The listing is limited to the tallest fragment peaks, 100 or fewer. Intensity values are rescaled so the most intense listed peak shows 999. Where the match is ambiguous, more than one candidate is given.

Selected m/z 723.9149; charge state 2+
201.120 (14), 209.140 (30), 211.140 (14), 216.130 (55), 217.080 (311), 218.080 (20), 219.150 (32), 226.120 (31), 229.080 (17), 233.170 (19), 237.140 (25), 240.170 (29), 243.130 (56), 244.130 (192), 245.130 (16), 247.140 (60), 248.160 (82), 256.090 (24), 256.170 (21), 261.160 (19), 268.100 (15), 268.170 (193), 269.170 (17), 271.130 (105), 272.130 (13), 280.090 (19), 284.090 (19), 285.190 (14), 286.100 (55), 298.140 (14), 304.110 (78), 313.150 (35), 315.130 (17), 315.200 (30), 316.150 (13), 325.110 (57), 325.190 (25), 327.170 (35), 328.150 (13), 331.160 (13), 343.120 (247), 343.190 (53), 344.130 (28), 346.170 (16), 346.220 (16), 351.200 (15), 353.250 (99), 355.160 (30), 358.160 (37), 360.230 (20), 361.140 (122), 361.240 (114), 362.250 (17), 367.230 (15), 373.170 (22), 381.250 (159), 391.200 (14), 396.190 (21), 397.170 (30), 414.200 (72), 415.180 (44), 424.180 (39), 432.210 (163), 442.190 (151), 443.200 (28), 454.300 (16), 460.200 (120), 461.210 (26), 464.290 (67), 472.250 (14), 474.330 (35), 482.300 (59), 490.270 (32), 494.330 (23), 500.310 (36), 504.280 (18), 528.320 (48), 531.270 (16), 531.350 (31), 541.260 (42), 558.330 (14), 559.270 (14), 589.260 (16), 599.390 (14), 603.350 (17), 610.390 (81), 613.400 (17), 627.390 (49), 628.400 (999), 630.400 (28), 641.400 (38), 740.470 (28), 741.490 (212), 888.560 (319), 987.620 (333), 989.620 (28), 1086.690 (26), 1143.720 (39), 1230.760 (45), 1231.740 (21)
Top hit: SESGVVFLPGLLTK (confidence 99%)
Modifications: none | Chemical formula: C67H111N15O20 | Protein match: Liver carboxylesterase 1F (Ces1f, Q64573) | Organism: Rattus norvegicus | Observed mass: 1445.815 Da
Matched peaks:
217.080	b2
226.120	int. SGV-H2O
244.130	int. SGV
248.160	y2
261.160	int. FL
286.100	b3-H2O
304.110	b3
343.120	b4-H2O
360.230	int. VFL
361.140	b4
361.240	y3
373.170	int. ESGV
381.250	int. LPGL
432.210	a5
442.190	b5-H2O
460.200	b5
474.330	y4
482.300	int. PGLLT
531.350	y5
541.260	b6-H2O
559.270	b6
610.390	y6-H2O
628.400	y6
741.490	y7
888.560	y8
987.620	y9
1086.690	y10
1143.720	y11
1230.760	y12

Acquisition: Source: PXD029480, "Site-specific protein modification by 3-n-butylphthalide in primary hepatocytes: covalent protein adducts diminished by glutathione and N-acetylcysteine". The biological source of the sample is Rattus norvegicus. The study compares the hepatotoxicity of 3-n-butylphthalide and its major metabolites in primary human and rat hepatocytes, and maps covalent protein adducts formed by the reactive metabolite 3-OH-NBP. It also tests whether glutathione or N-acetylcysteine reduces these adducts. The single deposited run appears to be a control sample from rat hepatocytes. The proteins had been digested by trypsin. MS used: Q Exactive HF-X.